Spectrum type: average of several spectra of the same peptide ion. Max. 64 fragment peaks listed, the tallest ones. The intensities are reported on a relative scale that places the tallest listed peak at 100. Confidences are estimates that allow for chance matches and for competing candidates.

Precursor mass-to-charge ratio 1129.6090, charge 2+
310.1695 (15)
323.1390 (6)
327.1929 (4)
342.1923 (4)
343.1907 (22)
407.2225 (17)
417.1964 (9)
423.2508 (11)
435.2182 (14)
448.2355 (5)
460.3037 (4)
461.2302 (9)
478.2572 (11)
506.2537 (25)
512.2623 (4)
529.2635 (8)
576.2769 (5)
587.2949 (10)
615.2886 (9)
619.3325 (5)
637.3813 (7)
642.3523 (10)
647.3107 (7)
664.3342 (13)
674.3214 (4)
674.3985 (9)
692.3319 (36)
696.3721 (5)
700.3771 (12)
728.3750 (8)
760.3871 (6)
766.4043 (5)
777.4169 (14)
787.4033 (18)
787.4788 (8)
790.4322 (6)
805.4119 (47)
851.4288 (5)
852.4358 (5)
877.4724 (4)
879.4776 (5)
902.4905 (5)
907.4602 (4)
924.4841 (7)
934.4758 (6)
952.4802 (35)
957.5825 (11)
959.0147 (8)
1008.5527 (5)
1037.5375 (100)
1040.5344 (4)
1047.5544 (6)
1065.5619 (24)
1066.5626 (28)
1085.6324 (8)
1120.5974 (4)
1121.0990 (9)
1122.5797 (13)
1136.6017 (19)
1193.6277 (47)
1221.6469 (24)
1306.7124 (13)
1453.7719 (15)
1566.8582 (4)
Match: YTGLAWLFLGVPTSDTLLYK (very high)
Modifications: none; Calculated mass: 2257.2035 Da; Bonds covered: 11 of 19; Residues the ladder does not order: Y1-L4, P12-D15, T16-L17, Y19-K20
Fragment annotation:
* 310.17 = y2
* 423.25 = y3
* 637.38 = y5
* 1037.54 = y9
* 1136.60 = y10
* 1193.63 = y11
* 1306.71 = y12
* 1453.77 = y13
* 1566.86 = y14
* 435.22 = b4
* 506.25 = b5
* 692.33 = b6
* 805.41 = b7
* 952.48 = b8
* 1065.56 = b9
* 1122.58 = b10
* 1221.65 = b11
* 674.32 = b6-18
* 787.40 = b7-18
* 934.48 = b8-18
* 1047.55 = b9-18
* 407.22 = a4
* 478.26 = a5
* 664.33 = a6
* 777.42 = a7
* 924.48 = a8
* 1120.60 = precursor-18^2+
* 343.19 = TGLA internal
* 417.20 = SDTL internal
* 615.29 = PTSDTL internal
* 1066.56 = b9 M+1
* 1121.10 = precursor-18^2+ M+1

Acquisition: The sample analysed here came from Zea mays. Precursors were fragmented using CID.